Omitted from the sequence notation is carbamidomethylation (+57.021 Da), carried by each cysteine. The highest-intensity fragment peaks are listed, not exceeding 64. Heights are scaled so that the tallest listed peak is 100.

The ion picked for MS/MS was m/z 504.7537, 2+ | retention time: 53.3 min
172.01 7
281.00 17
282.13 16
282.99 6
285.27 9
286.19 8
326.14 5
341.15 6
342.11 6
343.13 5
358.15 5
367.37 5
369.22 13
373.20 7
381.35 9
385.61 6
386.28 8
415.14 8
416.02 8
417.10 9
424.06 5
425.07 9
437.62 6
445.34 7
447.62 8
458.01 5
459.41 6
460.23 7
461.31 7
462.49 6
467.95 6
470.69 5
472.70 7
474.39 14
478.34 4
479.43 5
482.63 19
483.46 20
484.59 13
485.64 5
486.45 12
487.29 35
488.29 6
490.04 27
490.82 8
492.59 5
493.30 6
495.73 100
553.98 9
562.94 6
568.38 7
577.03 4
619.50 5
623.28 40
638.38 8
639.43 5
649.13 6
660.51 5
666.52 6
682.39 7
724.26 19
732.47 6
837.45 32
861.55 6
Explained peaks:
623.28  y5
724.26  y6
837.45  y7
172.01  b1
285.27  b2
386.28  b3
483.46  b4
369.22  b3-17
682.39  b6-17
358.15  a3
495.73  parent-18^2+
Peptide candidates:
1. [Carbamyl]-QLTPESYK 85%
2. something unlisted 15%
Chemical formula: C44H69N11O16; Calculated mass: 1007.4924 Da; Explained intensity: 37%; Protein match: Glutamate-1-semialdehyde 2,1-aminomutase (hemL, P30949); Residues: 317-324; Protein's organism: Bacillus subtilis; Neutral mass: 1007.493 Da; Order not shown by the fragments: E5-K8

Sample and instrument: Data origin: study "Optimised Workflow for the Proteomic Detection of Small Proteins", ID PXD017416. Sample origin: Bacillus subtilis subsp. subtilis str. 168. Proteolysis: trypsin. The experiment used CID for fragmentation. MS2 resolution: low (0.5 m/z tolerance).